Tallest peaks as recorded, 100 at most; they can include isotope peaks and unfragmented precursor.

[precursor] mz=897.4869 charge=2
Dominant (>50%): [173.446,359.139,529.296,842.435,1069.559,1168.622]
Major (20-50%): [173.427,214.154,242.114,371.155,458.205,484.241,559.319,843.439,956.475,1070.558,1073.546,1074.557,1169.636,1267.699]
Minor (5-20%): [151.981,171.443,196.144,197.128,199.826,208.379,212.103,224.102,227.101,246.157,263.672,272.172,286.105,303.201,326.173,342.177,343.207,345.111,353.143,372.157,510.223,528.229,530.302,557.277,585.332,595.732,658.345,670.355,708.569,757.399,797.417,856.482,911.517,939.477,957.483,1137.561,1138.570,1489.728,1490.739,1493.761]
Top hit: [Acetyl]-AQELINNIVVEPEVGK
Confidence in the match: fairly high
Other possibilities: none close
Chemical formula: C79H132N20O27
Calculated monoisotopic mass: 1792.9571 Da
Mass error: +1.2 ppm
Intensity explained: 17%
Bond coverage: 8 of 15
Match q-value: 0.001
Protein: Polyribonucleotide nucleotidyltransferase (pnp, Q18BI4)
Precursor neutral mass: 1792.959 Da
Ion assignments:
m/z 224.102: b2-H2O
m/z 242.114: b2
m/z 303.201: y3
m/z 353.143: b3-H2O
m/z 371.155: b3
m/z 372.157: b3 isotope
m/z 484.241: b4
m/z 529.296: y5
m/z 530.302: y5 isotope
m/z 658.345: y6
m/z 757.399: y7
m/z 856.482: y8

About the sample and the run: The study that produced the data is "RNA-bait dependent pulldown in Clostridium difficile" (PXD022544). Species of origin: Clostridioides difficile 630. Bait RNAs coupled to adaptor-biotin streptavidin Dynabeads M-270; lysate applied, washed, eluted with LDS sample buffer; LC-MS/MS on Orbitrap Fusion. Conditions of this sample: strain: 630; material: cell lysate; extract: RNA-bait pull-down eluate (streptavidin beads). Digestion was done with trypsin. Acquired on Orbitrap Fusion with HCD.